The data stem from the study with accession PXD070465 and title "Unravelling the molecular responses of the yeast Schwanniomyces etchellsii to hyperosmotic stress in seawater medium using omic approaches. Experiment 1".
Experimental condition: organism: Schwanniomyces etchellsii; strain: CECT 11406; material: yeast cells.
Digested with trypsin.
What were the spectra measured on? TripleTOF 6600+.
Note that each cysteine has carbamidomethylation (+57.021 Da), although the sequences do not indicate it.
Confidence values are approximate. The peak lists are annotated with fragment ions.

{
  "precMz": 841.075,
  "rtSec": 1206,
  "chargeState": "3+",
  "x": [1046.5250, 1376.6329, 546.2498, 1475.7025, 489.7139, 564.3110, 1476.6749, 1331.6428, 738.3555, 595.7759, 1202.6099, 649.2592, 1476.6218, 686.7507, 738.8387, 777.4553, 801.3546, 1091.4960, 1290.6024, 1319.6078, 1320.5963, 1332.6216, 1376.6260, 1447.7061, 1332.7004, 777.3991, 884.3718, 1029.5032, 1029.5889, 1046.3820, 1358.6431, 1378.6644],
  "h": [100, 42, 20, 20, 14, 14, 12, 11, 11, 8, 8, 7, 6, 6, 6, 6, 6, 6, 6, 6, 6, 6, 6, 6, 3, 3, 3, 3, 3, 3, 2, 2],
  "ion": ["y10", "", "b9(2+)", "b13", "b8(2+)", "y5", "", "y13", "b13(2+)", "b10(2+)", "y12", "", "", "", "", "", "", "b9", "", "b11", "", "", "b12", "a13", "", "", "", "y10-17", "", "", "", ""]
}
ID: SVEMHHEQLVEGVPGDNVGFNVK, fairly high, 90%
PTMs: none; Molecular formula: C109H169N31O36S; Calculated mass: 2520.2067 Da; Intensity explained: 65%; Bond coverage: 7 of 22; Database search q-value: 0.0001; Precursor neutral mass: 2520.203 Da